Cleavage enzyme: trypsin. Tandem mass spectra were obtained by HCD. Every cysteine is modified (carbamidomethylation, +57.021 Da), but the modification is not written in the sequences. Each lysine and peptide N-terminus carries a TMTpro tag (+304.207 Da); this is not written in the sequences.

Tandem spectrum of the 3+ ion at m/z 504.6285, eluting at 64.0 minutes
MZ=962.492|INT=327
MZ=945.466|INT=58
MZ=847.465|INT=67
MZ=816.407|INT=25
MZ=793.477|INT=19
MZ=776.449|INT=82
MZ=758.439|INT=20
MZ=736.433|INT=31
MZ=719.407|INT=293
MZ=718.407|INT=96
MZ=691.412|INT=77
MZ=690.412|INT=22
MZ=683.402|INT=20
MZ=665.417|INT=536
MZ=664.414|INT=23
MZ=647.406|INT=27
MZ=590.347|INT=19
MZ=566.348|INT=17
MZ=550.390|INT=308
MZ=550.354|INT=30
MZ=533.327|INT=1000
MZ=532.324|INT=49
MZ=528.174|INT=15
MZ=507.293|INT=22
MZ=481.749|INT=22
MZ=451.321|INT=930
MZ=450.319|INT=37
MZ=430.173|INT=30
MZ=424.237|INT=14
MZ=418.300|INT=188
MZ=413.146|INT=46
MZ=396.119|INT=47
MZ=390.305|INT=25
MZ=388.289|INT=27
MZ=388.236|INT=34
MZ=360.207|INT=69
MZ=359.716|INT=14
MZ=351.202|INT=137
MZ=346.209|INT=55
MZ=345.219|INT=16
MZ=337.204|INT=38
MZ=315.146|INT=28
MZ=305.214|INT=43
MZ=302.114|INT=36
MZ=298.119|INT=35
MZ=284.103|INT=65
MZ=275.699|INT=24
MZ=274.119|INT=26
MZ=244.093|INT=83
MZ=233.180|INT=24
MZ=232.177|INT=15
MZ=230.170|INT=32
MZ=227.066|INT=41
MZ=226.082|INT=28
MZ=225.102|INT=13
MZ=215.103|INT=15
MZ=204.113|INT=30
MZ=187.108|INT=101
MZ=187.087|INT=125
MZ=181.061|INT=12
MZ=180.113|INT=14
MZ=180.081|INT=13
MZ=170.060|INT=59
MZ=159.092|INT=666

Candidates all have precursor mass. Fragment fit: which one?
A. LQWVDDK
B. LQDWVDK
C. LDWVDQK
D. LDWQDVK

D, which is LDWQDVK.

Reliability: almost certain
What each peak is:
159.092 Imm-W
187.108 int DV-CO
215.103 int DV
244.093 int QD
274.119 int DW-CO
275.699 y2(2+)
302.114 int DW
305.214 tag ion
315.146 int WQ
388.236 y4-H2O(2+)
390.305 a1
418.300 b1
430.173 int DWQ
451.321 y1
533.327 b2
550.390 y2
647.406 y3-H2O
665.417 y3
691.412 a3
719.407 b3
776.449 y4-NH3
793.477 y4
847.465 b4
945.466 b5-NH3
962.492 b5